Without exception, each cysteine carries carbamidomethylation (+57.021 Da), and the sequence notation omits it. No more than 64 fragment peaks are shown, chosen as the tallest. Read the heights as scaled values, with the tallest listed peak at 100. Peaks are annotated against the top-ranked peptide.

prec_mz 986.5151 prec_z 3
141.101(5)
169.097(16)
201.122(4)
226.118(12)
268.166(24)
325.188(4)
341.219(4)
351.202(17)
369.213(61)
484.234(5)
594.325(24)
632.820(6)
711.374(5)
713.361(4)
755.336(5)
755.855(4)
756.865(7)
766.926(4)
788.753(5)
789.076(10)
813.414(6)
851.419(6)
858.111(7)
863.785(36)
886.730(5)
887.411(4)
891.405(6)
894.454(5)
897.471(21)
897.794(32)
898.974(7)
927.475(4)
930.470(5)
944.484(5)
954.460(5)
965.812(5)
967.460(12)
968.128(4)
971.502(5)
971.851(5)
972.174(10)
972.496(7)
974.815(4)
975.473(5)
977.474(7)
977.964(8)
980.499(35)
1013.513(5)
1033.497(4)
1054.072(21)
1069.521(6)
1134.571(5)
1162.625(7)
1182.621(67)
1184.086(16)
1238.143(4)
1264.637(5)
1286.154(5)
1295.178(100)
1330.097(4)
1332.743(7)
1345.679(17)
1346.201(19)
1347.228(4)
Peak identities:
* 141.101 = a2
* 169.097 = b2
* 201.122 = int VT
* 226.118 = int PQ
* 268.166 = b3
* 341.219 = a4
* 351.202 = b4-H2O
* 369.213 = b4
* 594.325 = b6
* 713.361 = b14²⁺
* 756.865 = b15²⁺
* 766.926 = y16²⁺
* 813.414 = b16²⁺
* 851.419 = b8
* 897.471 = y27³⁺
* 980.499 = precursor-H2O³⁺
* 1054.072 = y22²⁺
* 1162.625 = y12
* 1182.621 = y24²⁺
* 1238.143 = y25-NH3²⁺
* 1286.154 = y26-H2O²⁺
* 1295.178 = y26²⁺
* 1332.743 = y14
* 1345.679 = y27²⁺
Top hit: PAVTPQPCPPAATHSLGLGSNLSFGPGAKK - 0.90
Mods: only the fixed ones
Elemental formula: C131H209N37O39S
Calculated mass: 2956.5229 Da
Mass error: +0.2 ppm
Explained intensity: 62%
Precursor neutral mass: 2956.523 Da
Order not fixed by the main ion series: P1-A2, P5-Q6, P7-C8, P9-H14, G17-L18, G19-K30

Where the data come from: Sample details: run type: standard. The fragments were produced by HCD. No biological sample was used; the peptides were synthesised.